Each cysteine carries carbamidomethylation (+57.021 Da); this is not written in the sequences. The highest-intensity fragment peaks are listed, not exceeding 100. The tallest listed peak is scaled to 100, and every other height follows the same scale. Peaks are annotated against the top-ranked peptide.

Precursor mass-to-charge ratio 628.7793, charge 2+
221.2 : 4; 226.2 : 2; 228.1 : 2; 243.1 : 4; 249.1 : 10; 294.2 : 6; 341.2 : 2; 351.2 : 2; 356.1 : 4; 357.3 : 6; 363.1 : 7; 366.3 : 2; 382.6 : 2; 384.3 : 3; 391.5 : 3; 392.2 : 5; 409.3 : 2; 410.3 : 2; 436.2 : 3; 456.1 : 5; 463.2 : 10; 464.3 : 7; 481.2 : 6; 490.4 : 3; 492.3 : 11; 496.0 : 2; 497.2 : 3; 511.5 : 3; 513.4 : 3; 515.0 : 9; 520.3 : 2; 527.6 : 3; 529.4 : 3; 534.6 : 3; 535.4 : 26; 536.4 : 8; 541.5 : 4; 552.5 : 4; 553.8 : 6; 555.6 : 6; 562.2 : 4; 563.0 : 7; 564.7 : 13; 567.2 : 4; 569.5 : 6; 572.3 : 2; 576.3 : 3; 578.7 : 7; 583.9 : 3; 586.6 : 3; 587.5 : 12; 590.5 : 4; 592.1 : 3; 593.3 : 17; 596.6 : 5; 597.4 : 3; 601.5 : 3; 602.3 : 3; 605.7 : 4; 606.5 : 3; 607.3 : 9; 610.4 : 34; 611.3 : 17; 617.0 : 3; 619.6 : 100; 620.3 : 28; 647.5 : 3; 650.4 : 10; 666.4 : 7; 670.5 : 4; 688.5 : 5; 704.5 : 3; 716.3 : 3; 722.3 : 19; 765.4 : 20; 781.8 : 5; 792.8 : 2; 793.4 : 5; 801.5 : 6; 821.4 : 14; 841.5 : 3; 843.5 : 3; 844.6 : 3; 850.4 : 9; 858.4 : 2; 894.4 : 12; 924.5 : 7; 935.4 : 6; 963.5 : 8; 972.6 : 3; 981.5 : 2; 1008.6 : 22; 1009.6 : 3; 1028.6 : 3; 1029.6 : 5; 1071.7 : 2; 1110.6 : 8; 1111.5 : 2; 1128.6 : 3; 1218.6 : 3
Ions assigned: parent-H2O++ 619.6; y5 535.4; y9 1008.6; y7 765.4; b6 722.3; y8 894.4; b4 492.3; y6 650.4; b2 249.1; b5 607.3; b8 850.4; b9 963.5; b10 1110.6; y5 13C 536.4; b3 363.1; y2 294.2; b7 793.4; a2 221.2; y9 13C 1009.6; b10 13C 1111.5
Putative peptide: [Gln->pyro-Glu]-QHNEDDAGIFK
Match confidence: very high, 99%
Next best: n/a
Mods: cyclisation to pyroglutamate on the N-terminus
Formula: C54H77N15O20
Backbone bonds with an ion: 9 of 10
From protein: Protein phosphatase PrpC (prpC, O34779)
Order not fixed by the main ion series: Q1-H2

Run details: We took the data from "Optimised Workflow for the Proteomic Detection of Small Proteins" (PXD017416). Sample: Bacillus subtilis subsp. subtilis str. 168. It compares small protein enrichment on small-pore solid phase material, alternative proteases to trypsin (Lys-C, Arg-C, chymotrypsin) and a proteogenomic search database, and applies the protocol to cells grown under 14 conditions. Sample conditions: strain: 168 trp+; material: cells; extract: trypsin digest; method: LTQ Orbitrap Elite, CID. Protein digestion was performed with trypsin. Which fragmentation method? CID. Expect fragment mass errors of up to 0.5 m/z.